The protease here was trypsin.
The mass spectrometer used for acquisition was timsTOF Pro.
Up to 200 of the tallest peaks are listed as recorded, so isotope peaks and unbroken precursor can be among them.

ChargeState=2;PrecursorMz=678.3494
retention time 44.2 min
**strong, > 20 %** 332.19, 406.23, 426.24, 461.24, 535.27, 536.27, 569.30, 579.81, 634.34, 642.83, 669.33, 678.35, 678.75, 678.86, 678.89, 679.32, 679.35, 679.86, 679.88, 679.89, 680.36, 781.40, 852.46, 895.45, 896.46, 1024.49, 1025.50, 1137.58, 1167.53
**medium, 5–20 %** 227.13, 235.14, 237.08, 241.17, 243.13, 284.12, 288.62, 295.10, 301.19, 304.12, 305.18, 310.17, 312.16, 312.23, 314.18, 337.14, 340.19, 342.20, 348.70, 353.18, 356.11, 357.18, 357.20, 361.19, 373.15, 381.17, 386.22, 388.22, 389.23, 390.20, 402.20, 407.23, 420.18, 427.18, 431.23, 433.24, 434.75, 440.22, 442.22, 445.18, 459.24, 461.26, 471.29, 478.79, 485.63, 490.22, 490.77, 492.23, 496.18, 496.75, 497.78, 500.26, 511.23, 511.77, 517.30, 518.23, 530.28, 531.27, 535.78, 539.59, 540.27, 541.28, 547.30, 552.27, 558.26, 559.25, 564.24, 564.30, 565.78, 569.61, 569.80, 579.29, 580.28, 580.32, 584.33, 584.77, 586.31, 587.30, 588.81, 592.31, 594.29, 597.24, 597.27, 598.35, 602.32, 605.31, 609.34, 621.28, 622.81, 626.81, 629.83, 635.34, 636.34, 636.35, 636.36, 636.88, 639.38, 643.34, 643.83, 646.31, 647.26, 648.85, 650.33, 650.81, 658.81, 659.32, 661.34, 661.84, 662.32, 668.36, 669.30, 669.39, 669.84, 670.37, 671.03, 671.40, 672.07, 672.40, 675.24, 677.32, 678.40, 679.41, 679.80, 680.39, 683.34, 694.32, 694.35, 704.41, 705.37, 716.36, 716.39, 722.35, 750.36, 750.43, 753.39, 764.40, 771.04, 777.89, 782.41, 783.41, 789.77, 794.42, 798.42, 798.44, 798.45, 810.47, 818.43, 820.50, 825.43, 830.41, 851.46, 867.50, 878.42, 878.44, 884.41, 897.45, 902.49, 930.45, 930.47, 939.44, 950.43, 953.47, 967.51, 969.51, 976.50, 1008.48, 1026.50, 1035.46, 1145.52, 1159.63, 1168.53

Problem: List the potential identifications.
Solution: AFIENFVETGTK (high, 99%)

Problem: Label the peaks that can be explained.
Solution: 305.18 (y3+) | 314.18 (b3-H2O+) | 332.19 (b3+) | 357.18 (internal IEN) | 361.19 (internal NFV) | 388.22 (y4-H2O+) | 406.23 (y4+) | 433.24 (a4+) | 461.24 (b4+) | 535.27 (y5+) | 536.27 (y5+ iso1) | 558.26 (b5-NH3+) | 634.34 (y6+) | 642.83 (y11++) | 669.84 (prec-NH3++) | 678.35 (prec++) | 678.86 (prec++ iso1) | 679.35 (prec++ iso2) | 679.86 (prec++ iso3) | 722.35 (b6+) | 781.40 (y7+) | 782.41 (y7+ iso1) | 783.41 (y7+ iso2) | 878.42 (y8-NH3+) | 895.45 (y8+) | 896.46 (y8+ iso1) | 897.45 (y8+ iso2) | 1024.49 (y9+) | 1025.50 (y9+ iso1) | 1026.50 (y9+ iso2) | 1137.58 (y10+)

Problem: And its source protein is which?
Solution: Carboxypeptidase-like regulatory domain-containing protein (DWW04_01155, A0A0K2HNS7), residues 447 to 458; number of other genes with the same peptide: 2.

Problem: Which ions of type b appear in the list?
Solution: b3, b4 and b6.

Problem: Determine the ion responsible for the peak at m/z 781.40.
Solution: m/z 781.40, ion y7+, the last 7 residues (FVETGTK), charge 1+.